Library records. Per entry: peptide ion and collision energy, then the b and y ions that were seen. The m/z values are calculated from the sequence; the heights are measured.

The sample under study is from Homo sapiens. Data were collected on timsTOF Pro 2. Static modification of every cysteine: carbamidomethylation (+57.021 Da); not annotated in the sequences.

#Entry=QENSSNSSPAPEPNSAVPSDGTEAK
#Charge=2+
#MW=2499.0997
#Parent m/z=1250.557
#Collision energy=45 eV
              mass Relative intensity              label
          804.3734                 81                y8+
          834.3224                 84                b8+
          903.4418                100                y9+
         1002.4123                 74               b10+
         1272.6067                 50               y13+

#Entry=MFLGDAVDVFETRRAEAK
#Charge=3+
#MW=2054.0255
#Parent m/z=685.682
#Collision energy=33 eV
              mass Relative intensity              label
          279.1162                  6                b2+
          392.2002                 19                b3+
          564.2487                 15                b5+
          603.8331                 22              y10++
          635.2858                 14                b6+
          710.8808                 21              y12++
          734.3542                 26                b7+
          746.3994                 32              y13++
          803.9128                 11              y14++
          832.4235                100              y15++
          849.3811                 13                b8+
          888.9656                 46              y16++
          962.4998                 13              y17++

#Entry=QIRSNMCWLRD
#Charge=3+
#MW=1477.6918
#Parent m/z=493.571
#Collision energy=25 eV
              mass Relative intensity              label
          290.1459                 27                y2+
          300.1666                 39               b5++
          403.2299                 26                y3+
          589.3093                100                y4+
          599.3260                 26                b5+
          619.2819                 37               y9++
          673.3344                 35              b10++
          675.8239                 36              y10++
          730.3665                 17                b6+
          749.3399                 46                y5+
          890.3971                 21                b7+

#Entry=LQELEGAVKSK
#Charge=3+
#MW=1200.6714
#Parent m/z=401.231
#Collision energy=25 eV
              mass Relative intensity              label
          295.1870                 41               y6++
          362.2398                 36                y3+
          371.1925                 50                b3+
          416.2504                 28               y8++
          461.3082                 40                y4+
          480.7717                 43               y9++
          484.2766                 18                b4+
          528.2902                 46              b10++
          532.3453                 27                y5+
          544.8010                 28              y10++
          589.3668                 49                y6+
          613.3192                 25                b5+
          670.3406                 19                b6+
          718.4094                100                y7+
          831.4935                 27                y8+
          960.5360                 29                y9+

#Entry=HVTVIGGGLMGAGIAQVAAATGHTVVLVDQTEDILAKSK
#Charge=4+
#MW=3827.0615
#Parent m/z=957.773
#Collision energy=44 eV
              mass Relative intensity              label
          237.1346                 47                b2+
          338.1823                 30                b3+
          362.2398                 57                y3+
          417.7452                 26               b9++
          433.2769                 45                y4+
          437.2507                 43                b4+
          452.2609                 35               y8++
          483.2655                 43              b10++
          511.7762                 45              b11++
          547.2948                 67              b12++
          550.3348                 15                b5+
          566.8140                 64              y10++
          575.8055                 78              b13++
          607.3562                 41                b6+
          624.3275                 32              y11++
          632.3475                 44              b14++
          659.4450                  6                y6+
          664.3777                 26                b7+
          667.8661                 38              b15++
          721.3992                 34                b8+
          730.4037                 19              y13++
          731.8954                 59              b16++
          774.4720                 19                y7+
          779.9380                 35              y14++
          781.4296                 60              b17++
          816.9482                 35              b18++
          834.4832                100                b9+
          852.4667                 29              b19++
          903.5146                 12                y8+
          948.5255                 26              y17++
          965.5237                 30               b10+
          977.0362                 35              y18++
         1004.5623                 20                y9+
         1022.5452                 21               b11+
         1027.5601                 77              y19++
         1063.0786                 74              y20++
         1086.0731                 39              b24++
         1093.5823                 20               b12+
         1098.5972                 37              y21++
         1132.6208                 12               y10+
         1134.1157                 85              y22++
         1135.6073                 22              b25++
         1150.6038                 33               b13+
         1183.6499                 23              y23++
         1185.1416                 37              b26++
         1241.6836                 21              b27++
         1247.6478                 26               y11+
         1247.6792                 34              y24++
         1263.6879                 19               b14+
         1283.1978                 57              y25++
         1291.2178                 16              b28++
         1334.7250                 22               b15+
         1339.7397                 17              y26++
         1346.7162                 17               y12+
         1348.7312                  9              b29++
         1368.2505                 21              y27++
         1403.7690                  3              y28++
         1412.7605                  3              b30++
         1432.2798                 32              y29++
         1459.8003                 20               y13+
         1462.7834                 12               b16+

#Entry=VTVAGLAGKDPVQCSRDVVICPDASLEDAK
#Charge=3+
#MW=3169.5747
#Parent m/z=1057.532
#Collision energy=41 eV
              mass Relative intensity              label
          428.2504                 64                b5+
          612.3715                 46                b7+
          733.3727                100                y7+
          797.4880                 64                b9+
          877.9464                 77              b17++
          912.5149                 19               b10+
         1033.5568                 67              b20++
         1105.4830                 77               y10+
         1130.0409                 64              y20++
         1218.5671                 45               y11+
         1219.6119                 46              b23++
         1477.2234                 28              b28++
         1485.7366                 48              y28++